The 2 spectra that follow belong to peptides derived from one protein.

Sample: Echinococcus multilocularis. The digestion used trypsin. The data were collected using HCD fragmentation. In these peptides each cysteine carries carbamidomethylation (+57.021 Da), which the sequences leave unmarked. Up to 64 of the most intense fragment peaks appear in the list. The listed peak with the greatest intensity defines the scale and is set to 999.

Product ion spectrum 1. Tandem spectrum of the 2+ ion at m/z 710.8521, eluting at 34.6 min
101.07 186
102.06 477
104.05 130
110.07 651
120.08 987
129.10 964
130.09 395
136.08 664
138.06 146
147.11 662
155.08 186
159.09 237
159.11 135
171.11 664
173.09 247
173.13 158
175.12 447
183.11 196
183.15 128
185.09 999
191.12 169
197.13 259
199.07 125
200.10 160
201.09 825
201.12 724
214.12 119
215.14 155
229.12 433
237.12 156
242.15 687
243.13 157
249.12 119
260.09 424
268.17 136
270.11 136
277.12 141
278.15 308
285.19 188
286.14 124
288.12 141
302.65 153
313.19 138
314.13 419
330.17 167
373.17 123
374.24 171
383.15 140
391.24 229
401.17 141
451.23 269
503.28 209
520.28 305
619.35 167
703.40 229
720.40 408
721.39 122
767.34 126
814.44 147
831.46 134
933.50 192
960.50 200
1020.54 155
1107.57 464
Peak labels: 147.11 (y1), 278.15 (y2), 391.24 (y3), 520.28 (y4), 619.35 (y5), 720.40 (y6), 933.50 (y8), 1020.54 (y9), 1107.57 (y10), 185.09 (b2), 314.13 (b3), 401.17 (b4), 129.10 (y1-H2O), 130.09 (y1-NH3), 383.15 (b4-H2O), 286.14 (a3), 270.11 (AES-H2O internal), 288.12 (AES internal), 330.17 (TVE internal), 102.06 (imm E), 104.05 (imm M)
Best match: [Acetyl]-AAESSNVTVELMK (confidence 99%)
Likely co-fragmented peptide: LGAAFEQSIENLK, charge 2, m/z 710.38; its peaks: 171.11 (b2), 242.15 (b3), 313.19 (b4), 503.28 (y4), 703.40 (y6), 831.46 (y7), 960.50 (y8)

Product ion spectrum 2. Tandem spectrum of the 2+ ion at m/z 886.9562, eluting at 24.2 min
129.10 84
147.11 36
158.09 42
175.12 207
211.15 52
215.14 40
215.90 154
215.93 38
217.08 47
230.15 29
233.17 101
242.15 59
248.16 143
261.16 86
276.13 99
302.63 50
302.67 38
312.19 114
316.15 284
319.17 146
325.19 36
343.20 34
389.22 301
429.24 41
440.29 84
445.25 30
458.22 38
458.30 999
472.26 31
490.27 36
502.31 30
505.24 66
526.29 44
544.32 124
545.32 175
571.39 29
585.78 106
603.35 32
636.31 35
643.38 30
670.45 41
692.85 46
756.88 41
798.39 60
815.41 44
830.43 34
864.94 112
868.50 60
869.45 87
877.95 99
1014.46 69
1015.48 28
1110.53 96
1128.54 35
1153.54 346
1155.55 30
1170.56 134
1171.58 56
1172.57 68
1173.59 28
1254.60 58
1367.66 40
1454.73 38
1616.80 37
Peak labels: 175.12 (y1), 319.17 (y3), 505.24 (y5), 815.41 (y8), 1170.56 (y12), 585.78 (y12++), 636.31 (y13++), 692.85 (y14++), 756.88 (y15++), 830.43 (y16++), 261.16 (b2), 389.22 (b3), 502.31 (b4), 603.35 (b5), 1454.73 (b14), 158.09 (y1-NH3), 798.39 (y8-NH3), 1153.54 (y12-NH3), 1254.60 (y13-NH3), 1367.66 (y14-NH3), 233.17 (a2), 877.95 (precursor-H2O++), 312.19 (LTP internal), 325.19 (QLT-H2O internal), 343.20 (QLT internal)
Best match: IFQLTPGNSPGRGESGR (confidence 99%)

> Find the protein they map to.
Expressed conserved protein (EmuJ_000756700, A0A068YCT4).

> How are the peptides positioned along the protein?
AAESSNVTVELMK (2-14), IFQLTPGNSPGRGESGR (330-346).

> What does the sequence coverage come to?
A total of 30 of 491 residues (6%).